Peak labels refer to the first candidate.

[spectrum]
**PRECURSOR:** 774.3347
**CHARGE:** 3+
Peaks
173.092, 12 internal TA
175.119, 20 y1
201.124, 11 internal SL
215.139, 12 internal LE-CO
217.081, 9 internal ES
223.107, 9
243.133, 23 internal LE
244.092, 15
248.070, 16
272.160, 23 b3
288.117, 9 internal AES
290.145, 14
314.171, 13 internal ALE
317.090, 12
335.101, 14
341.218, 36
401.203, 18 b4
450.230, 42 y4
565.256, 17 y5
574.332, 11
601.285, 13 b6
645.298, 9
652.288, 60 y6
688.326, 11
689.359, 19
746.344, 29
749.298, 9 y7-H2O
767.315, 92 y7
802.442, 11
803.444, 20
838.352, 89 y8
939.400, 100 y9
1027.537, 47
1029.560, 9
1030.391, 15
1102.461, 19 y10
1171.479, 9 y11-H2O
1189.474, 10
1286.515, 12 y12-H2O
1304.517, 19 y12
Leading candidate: SALEAESESLDSYTADSDSTSR [0.99]
Modified residues: none | Calculated monoisotopic mass: 2319.9826 Da | Error: -0.2 ppm | Share of listed intensity explained: 67% | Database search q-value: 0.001 | Source protein: Synaptotagmin-like protein 4 (Sytl4, Q9R0Q1) | Neutral mass: 2319.982 Da | Residues whose order the peaks leave open: S1-L3, A5-E6, S7-L10, D11-S12, S19-S21

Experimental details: Derived from Mus musculus. Recorded for this sample: strain: NOD; material: pancreatic islets. The digest was prepared with trypsin. The spectra were recorded on timsTOF. Multiply charged fragments may be listed at their singly charged m/z, since the data were charge-deconvoluted.